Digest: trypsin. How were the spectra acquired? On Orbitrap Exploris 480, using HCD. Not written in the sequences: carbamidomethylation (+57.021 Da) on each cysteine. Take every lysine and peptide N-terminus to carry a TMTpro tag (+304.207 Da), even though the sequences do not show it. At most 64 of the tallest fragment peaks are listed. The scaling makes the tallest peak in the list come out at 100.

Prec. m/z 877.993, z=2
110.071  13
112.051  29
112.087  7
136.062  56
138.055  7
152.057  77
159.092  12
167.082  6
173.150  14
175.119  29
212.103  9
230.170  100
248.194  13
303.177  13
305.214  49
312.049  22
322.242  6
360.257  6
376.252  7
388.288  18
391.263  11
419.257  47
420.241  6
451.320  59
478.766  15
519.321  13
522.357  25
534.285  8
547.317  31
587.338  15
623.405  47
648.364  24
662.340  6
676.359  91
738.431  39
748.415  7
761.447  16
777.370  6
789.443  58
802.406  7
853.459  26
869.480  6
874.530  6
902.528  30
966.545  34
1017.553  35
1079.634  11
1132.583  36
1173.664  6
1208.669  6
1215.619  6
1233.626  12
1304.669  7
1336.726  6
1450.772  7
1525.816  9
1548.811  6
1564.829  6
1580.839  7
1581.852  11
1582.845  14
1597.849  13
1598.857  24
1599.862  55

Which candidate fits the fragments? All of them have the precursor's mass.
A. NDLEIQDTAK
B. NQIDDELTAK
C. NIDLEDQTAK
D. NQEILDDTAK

Candidate D, NQEILDDTAK.

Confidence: very high
Labelled peaks:
ion	m/z
b3	676.359
y1	451.320
b4	789.443
intact tag	305.214
y3	623.405
b1	419.257
y4	738.431
b7	1132.583
b6	1017.553
y6	966.545
b2	547.317
b5	902.528
y5	853.459
y2	522.357
a3	648.364
a4	761.447
a2	519.321
b8	1233.626
y7	1079.634
a1	391.263
b9	1304.669
prec-NH3++	869.480
y8	1208.669
a5	874.530
y9	1336.726
b8-H2O	1215.619